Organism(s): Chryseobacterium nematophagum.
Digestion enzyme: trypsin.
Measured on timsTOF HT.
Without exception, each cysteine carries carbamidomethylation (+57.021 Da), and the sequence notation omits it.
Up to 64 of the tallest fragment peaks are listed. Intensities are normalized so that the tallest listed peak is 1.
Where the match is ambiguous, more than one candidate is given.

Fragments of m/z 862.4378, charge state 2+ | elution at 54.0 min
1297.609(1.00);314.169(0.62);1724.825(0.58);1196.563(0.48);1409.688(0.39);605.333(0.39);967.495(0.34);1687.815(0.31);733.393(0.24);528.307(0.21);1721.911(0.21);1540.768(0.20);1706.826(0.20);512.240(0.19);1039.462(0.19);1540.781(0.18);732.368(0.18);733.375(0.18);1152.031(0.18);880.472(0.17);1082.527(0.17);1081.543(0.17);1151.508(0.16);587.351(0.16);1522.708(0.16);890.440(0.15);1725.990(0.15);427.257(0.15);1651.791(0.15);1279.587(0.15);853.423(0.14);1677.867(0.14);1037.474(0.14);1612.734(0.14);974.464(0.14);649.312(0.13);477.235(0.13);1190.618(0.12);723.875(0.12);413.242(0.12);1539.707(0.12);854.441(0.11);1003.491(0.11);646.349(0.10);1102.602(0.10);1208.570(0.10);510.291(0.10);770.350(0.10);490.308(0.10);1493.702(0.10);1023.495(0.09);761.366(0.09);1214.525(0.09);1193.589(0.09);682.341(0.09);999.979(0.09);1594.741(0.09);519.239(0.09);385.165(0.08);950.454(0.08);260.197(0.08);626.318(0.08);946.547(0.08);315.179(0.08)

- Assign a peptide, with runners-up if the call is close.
  ALEITDNSFQDMVLK
Reliability: near certain

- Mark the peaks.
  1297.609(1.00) y11;314.169(0.62) b3;1724.825(0.58) ?;1196.563(0.48) y10;1409.688(0.39) ?;605.333(0.39) y5;967.495(0.34) y8;1687.815(0.31) ?;733.393(0.24) y6;528.307(0.21) b5;1721.911(0.21) ?;1540.768(0.20) ?;1706.826(0.20) ?;512.240(0.19) ?;1039.462(0.19) ?;1540.781(0.18) ?;732.368(0.18) ?;733.375(0.18) ?;1152.031(0.18) ?;880.472(0.17) y7;1082.527(0.17) ?;1081.543(0.17) y9;1151.508(0.16) ?;587.351(0.16) ?;1522.708(0.16) y13-NH3;890.440(0.15) ?;1725.990(0.15) ?;427.257(0.15) b4;1651.791(0.15) ?;1279.587(0.15) y11-H2O;853.423(0.14) prec-H2O(2+);1677.867(0.14) ?;1037.474(0.14) ?;1612.734(0.14) ?;974.464(0.14) b9-NH3;649.312(0.13) y11(2+);477.235(0.13) ?;1190.618(0.12) ?;723.875(0.12) ?;413.242(0.12) ?;1539.707(0.12) ?;854.441(0.11) ?;1003.491(0.11) ?;646.349(0.10) ?;1102.602(0.10) ?;1208.570(0.10) ?;510.291(0.10) b5-H2O;770.350(0.10) ?;490.308(0.10) y4;1493.702(0.10) ?;1023.495(0.09) ?;761.366(0.09) y13-H2O(2+);1214.525(0.09) ?;1193.589(0.09) ?;682.341(0.09) ?;999.979(0.09) ?;1594.741(0.09) ?;519.239(0.09) ?;385.165(0.08) ?;950.454(0.08) y8-NH3;260.197(0.08) y2;626.318(0.08) ?;946.547(0.08) ?;315.179(0.08) ?

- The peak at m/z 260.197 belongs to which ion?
  The ion at m/z 260.197 is y2, corresponding to the last 2 residues (LK), charge 1+.

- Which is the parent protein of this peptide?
  Thioredoxin (trxA, A0A3M7L998), residues 2 to 16.

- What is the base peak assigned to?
  The ion observed at m/z 1297.609 is y11. It represents the last 11 residues (TDNSFQDMVLK), charge 1+.

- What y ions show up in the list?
  y2, y4, y5, y6, y7, y8, y9, y10 and y11.